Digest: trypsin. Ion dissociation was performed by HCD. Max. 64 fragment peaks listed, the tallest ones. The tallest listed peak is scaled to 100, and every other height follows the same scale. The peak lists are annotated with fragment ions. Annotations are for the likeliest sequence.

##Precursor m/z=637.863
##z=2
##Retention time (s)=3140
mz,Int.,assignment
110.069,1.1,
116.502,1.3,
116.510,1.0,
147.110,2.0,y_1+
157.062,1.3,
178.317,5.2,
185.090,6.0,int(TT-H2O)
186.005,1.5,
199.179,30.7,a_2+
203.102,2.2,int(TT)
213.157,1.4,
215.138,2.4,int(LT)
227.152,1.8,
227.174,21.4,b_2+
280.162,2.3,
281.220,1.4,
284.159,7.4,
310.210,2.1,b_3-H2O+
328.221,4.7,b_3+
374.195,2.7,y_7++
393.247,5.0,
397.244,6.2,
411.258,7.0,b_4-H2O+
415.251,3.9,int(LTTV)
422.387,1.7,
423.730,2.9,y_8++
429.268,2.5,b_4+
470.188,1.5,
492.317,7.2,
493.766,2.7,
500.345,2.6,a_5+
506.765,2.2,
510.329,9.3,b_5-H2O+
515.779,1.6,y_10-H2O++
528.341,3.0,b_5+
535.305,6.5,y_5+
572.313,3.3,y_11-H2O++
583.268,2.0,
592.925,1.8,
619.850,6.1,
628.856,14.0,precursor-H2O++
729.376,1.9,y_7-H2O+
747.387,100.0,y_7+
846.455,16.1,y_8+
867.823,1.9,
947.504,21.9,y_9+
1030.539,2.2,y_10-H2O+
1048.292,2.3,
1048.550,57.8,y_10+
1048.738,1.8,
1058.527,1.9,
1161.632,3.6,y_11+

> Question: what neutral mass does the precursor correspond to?
M = (m/z − 1.00728) × 2 = 1273.711 Da.

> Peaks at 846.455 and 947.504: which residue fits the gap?
Subtraction gives 101.049, which matches the residue mass of threonine (T) (101.048).

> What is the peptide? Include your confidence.
LLTTVPDSTSLK - 99%

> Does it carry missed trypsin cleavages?
Missed sites: 0.

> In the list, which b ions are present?
b2, b3, b4 and b5.

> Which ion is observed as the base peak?
m/z 747.387 is y_7+: the last 7 residues (PDSTSLK), charge 1+.